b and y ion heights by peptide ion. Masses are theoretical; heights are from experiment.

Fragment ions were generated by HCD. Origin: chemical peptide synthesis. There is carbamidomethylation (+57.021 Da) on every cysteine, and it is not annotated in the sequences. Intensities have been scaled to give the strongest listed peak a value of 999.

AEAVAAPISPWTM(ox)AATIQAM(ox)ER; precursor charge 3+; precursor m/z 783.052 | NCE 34
175.12	724	y1
272.12	999	b3
304.16	179	y2
371.19	297	b4
442.23	168	b5
451.20	107	y3
513.27	265	b6
522.23	193	y4
1153.53	269	y10

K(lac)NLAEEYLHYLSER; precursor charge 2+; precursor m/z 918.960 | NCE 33
175.12	999	y1
304.16	159	y2
315.17	102	b2
428.25	256	b3
499.29	602	b4
667.34	168	y5
757.37	315	b6
1333.64	167	b10
1446.73	401	b11

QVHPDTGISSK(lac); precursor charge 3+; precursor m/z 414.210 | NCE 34
110.07	999	y1++
228.13	42	b2
365.19	114	b3
393.20	244	y3
506.28	119	y4
563.30	278	y5
664.35	233	y6
735.34	66	b7
779.38	120	y7
876.43	134	y8

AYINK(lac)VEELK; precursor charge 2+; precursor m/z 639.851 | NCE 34
147.11	256	y1
235.11	862	b2
260.20	247	y2
348.19	54	b3
381.21	10	b6++
389.24	127	y3
462.23	28	b4
466.26	32	y7++
518.28	382	y4
522.80	22	y8++
617.35	455	y5
662.35	58	b5
817.47	351	y6
890.46	58	b7
931.51	999	y7
1044.59	521	y8

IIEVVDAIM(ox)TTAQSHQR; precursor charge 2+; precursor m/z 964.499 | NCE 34
175.12	443	y1
227.18	827	b2
303.18	216	y2
356.22	999	b3
440.24	135	y3
455.29	417	b4
527.27	186	y4
554.35	95	b5
655.33	147	y5
669.38	105	b6
726.36	227	y6
740.42	172	b7
827.41	268	y7
928.46	726	y8
1075.49	498	y9
1188.58	302	y10
1259.62	338	y11
1374.64	522	y12
1473.71	387	y13

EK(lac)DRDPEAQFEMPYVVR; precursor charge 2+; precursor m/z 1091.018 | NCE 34
175.12	996	y1
274.19	121	y2
330.17	101	b2
373.26	27	y3
536.32	56	y4
571.26	92	b9++
601.29	161	b4
620.31	44	y10++
633.37	333	y5
644.79	44	b10++
709.32	43	b11++
716.32	931	b5
764.41	383	y6
868.92	464	y14++
893.45	125	y7
926.44	50	y15++
942.42	157	b7
1013.45	140	b8
1026.50	122	y16++
1040.52	185	y8
1141.51	112	b9
1168.58	102	y9
1239.62	322	y10
1288.58	73	b10
1368.66	46	y11
1417.62	285	b11
1465.71	999	y12
1548.66	183	b12
1580.74	114	y13
1808.78	36	b14

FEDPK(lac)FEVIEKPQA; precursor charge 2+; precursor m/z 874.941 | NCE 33
218.11	69	y2
277.12	281	b2
315.17	999	y3
392.15	226	b3
443.26	317	y4
489.20	34	b4
572.30	199	y5
679.37	154	y11++
685.39	221	y6
689.31	144	b5
784.46	135	y7
836.38	73	b6
913.50	217	y8
965.43	95	b7
1060.57	241	y9
1064.49	32	b8
1260.68	54	y10
1357.74	72	y11

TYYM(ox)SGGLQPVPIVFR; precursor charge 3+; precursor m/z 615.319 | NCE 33
175.12	107	y1
265.12	85	b2
316.20	112	y5++
322.19	13	y2
414.26	10	y7++
421.26	91	y3
428.18	22	b3
534.34	43	y4
631.39	999	y5
730.46	31	y6
827.51	468	y7

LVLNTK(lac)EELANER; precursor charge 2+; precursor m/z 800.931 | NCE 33
175.12	726	y1
213.16	707	b2
304.16	62	y2
326.24	103	b3
371.23	46	b6++
418.20	165	y3
489.24	375	y4
530.77	37	y8++
541.33	38	b5
581.29	73	y9++
602.33	363	y5
638.31	65	y10++
731.37	477	y6
860.41	999	y7
1060.53	682	y8
1161.57	703	y9
1275.62	826	y10
1388.70	685	y11

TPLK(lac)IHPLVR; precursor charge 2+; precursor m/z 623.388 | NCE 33
175.12	205	y1
199.11	182	b2
274.19	40	y2
311.20	27	y5++
312.19	141	b3
313.20	15	b5++
367.74	11	y6++
387.27	34	y3
467.80	180	y7++
484.32	865	y4
486.80	11	b8++
512.31	419	b4
524.34	268	y8++
572.86	673	y9++
621.38	999	y5
625.39	169	b5
734.47	958	y6
762.45	109	b6
934.58	644	y7
972.59	28	b8
1047.67	429	y8
1071.66	30	b9
1144.72	48	y9

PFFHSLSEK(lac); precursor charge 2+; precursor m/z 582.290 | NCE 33
110.07	158	imm H
245.13	999	b2
308.65	26	b5++
348.18	60	y2
386.70	122	y6++
392.20	65	b3
435.21	139	y3
460.23	70	y7++
529.26	53	b4
533.76	81	y8++
548.29	84	y4
616.29	45	b5
635.32	345	y5
772.38	327	y6
816.40	155	b7
919.45	431	y7
1066.52	238	y8